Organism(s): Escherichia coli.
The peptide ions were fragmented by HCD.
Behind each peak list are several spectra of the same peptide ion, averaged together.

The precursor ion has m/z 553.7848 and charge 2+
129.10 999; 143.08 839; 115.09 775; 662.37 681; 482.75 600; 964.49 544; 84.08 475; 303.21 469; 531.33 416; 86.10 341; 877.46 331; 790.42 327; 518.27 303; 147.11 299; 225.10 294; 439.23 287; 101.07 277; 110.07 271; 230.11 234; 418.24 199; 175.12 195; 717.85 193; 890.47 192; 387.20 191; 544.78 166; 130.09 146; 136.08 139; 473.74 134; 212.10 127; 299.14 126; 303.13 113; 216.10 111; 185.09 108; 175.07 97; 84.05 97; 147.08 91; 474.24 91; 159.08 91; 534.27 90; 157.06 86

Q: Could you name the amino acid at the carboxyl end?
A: K (lysine).

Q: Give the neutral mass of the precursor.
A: Taking the proton mass 1.00728 off the m/z and then multiplying by 2 gives 1105.555 Da.

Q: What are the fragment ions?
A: y1 147.11, y2 303.21, y3 418.24, y4 531.33, y5 662.37, y6 790.42, y7 877.46, y7++ 439.23, y8 964.49, y8++ 482.75, y9++ 518.27, b2 143.08, b3 230.11, y1-H2O 129.10, y1-NH3 130.09, y6-NH3++ 387.20, y8-H2O++ 473.74, y8-NH3++ 474.24, b3-H2O 212.10, b4-H2O 299.14, a2 115.09, parent-H2O++ 544.78, SS-CO internal 147.08, SS-H2O internal 157.06, AS internal 159.08, SS internal 175.07, SQ internal 216.10, SSQ internal 303.13, imm Q-NH3 84.05, imm K-NH3 84.08, imm L/I 86.10, imm Q 101.07

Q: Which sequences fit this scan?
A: AASSQMLDRK (99%)